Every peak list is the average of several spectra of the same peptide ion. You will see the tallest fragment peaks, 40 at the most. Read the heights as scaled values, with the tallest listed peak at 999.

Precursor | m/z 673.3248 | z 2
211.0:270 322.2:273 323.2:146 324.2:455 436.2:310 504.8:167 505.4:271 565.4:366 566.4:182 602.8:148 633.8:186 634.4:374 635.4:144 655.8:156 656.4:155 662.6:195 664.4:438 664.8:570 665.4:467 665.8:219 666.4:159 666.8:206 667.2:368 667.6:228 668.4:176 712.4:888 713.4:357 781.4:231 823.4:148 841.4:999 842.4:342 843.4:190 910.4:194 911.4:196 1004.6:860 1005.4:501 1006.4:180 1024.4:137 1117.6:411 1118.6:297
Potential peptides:
* (ac)-VSLYEFENFR (confidence 99%)
PTMs: acetylation on the N-terminus; Molecular formula: C63H88N14O19; Share of listed intensity explained: 67%; Order not fixed by the main ion series: F9-R10
Fragment annotation: 841.4 y6, 712.4 y5, 1004.6 y7, 664.8 p-H2O++, 1005.4 y7 13C, 324.2 b3-H2O, 1117.6 y8, 634.4 b5, 565.4 y4, 713.4 y5 13C, 842.4 y6 13C, 436.2 y3, 1118.6 y8 13C, 322.2 y2, 505.4 b4, 781.4 b6, 910.4 b7, 566.4 y4 13C, 602.8 y9++, 823.4 y6-H2O, 635.4 b5 13C, 1024.4 b8

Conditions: The specimen is from Danio rerio. The spectra were recorded with CID fragmentation. Fragment tolerance: 0.5 m/z.